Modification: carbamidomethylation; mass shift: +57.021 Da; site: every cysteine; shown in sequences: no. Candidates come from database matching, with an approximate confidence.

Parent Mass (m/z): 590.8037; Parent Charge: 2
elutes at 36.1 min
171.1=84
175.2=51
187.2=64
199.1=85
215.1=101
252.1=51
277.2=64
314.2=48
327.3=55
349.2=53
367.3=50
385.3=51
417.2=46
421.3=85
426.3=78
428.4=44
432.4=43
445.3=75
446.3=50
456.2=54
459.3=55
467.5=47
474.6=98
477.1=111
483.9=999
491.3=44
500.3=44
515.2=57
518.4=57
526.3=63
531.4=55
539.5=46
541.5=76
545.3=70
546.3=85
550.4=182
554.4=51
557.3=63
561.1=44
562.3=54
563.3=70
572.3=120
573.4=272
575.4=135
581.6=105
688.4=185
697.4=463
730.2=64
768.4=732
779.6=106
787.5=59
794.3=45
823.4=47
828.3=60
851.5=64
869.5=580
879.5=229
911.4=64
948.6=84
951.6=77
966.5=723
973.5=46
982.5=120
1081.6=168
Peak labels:
y8(2+): 483.9
y6: 768.4
y8: 966.5
y7: 869.5
y5: 697.4
y4: 550.4
y9: 1081.6
b2: 215.1
y3: 421.3
y8-18: 948.6
y9(2+): 541.5
a2: 187.2
y7-18: 851.5
y5(2+): 349.2
y1: 175.2
a4: 385.3
Candidate sequences:
1. VDPTAFEVFR (confidence 99%)
PTMs: none
Precursor mass error: +0.4 ppm
Bonds covered: 8 of 9
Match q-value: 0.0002
Neutral mass: 1179.593 Da

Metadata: Conditions of this sample: run type: fraction series; organism: Candidatus Nanohaloarchaeum antarcticus with Halorubrum lacusprofundi (enrichment co-culture); material: cells (whole cell protein extract); extract: SDS-PAGE gel slice, in-gel trypsin digest; fraction: gel slice 95-175 kDa. Digestion was done with trypsin. Measured on Orbitrap Fusion Lumos. Fragment masses are of low resolution, good to about 0.5 m/z.